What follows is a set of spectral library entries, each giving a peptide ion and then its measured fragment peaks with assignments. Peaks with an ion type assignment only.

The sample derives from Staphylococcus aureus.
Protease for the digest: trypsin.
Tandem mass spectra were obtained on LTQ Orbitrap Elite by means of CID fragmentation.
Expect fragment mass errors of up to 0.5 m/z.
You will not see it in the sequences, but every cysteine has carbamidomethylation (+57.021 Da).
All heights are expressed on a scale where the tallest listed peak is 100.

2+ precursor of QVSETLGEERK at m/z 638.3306
<pre>
{525.05, 3} y9++
{618.38, 3} y5+
{619.55, 2} y5+ M+1
{629.64, 100} prec-H2O++
{1048.63, 3} y9+
{1049.66, 2} y9+ M+1
</pre>
Confidence: 0.99

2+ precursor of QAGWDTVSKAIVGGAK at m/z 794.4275
<pre>
{515.88, 7} y11++
{615.45, 4} y7+
{695.00, 5} y14++
{741.35, 2} b7-NH3+
{785.75, 100} prec-H2O++
{830.52, 6} y9+
{831.58, 3} y9+ M+1
{1030.68, 6} y11+
{1031.71, 3} y11+ M+1
{1145.69, 4} y12+
</pre>
Confidence: 0.99

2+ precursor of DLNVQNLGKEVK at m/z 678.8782
<pre>
{201.10, 7} a2+
{246.12, 10} y2+
{357.29, 13} y3-H2O+
{375.35, 9} y3+
{414.21, 15} a4+
{442.28, 19} b4+
{503.32, 10} y4+
{542.42, 16} y5-H2O+ or a5+
{560.39, 32} y5+
{564.98, 100} y10++
{621.55, 81} y11++
{666.37, 67} b6-H2O+
{667.31, 18} b6-H2O+ M+1
{780.39, 14} b7-NH3+
{787.54, 37} y7+
{788.45, 13} y7+ M+1
{797.50, 27} b7+
{837.51, 7} b8-NH3+
{898.52, 46} y8-NH3+
{899.56, 17} y8-NH3+ M+1
{915.63, 78} y8+
{982.66, 10} b9+
{1014.73, 32} y9+
{1015.65, 21} y9+ M+1
{1093.72, 9} b10-H2O+
{1111.65, 68} b10+
{1112.65, 35} b10+ M+1
{1128.84, 14} y10+
{1210.79, 17} b11+
</pre>
Confidence: 0.99

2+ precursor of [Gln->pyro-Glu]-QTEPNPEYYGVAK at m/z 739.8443
<pre>
{374.33, 5} y4+
{537.31, 8} y5+
{553.33, 4} b5+
{569.24, 100} y10++
{700.57, 9} y6+
{701.46, 3} y6+ M+1
{779.41, 2} b7+
{925.47, 2} b8-NH3+
{926.53, 46} y8+
{942.45, 2} b8+
{1105.47, 7} b9+
{1137.57, 7} y10+
{1261.62, 6} b11+
</pre>
Confidence: 0.99

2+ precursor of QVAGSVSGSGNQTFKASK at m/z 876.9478
<pre>
{580.36, 10} y5+
{611.41, 8} b7-H2O+
{612.38, 10} b7-NH3+
{663.43, 7} y6-H2O+
{681.55, 17} y6+
{727.91, 27} y15++
{756.44, 11} b9-NH3+
{763.59, 97} y16++
{773.57, 14} b9+
{813.06, 36} y17++
{867.80, 100} prec-H2O++
{923.54, 12} y8+
{1067.70, 11} y10+
{1124.65, 42} y11+
{1125.63, 18} y11+ M+1
{1211.64, 64} y12+
{1212.69, 59} y12+ M+1
{1310.72, 19} y13+
{1311.75, 8} y13+ M+1
{1430.82, 10} b15-H2O+
{1501.67, 7} b16-H2O+
{1502.79, 10} b16-NH3+
{1588.70, 7} b17-H2O+
{1589.68, 13} b17-NH3+
</pre>
Confidence: 0.99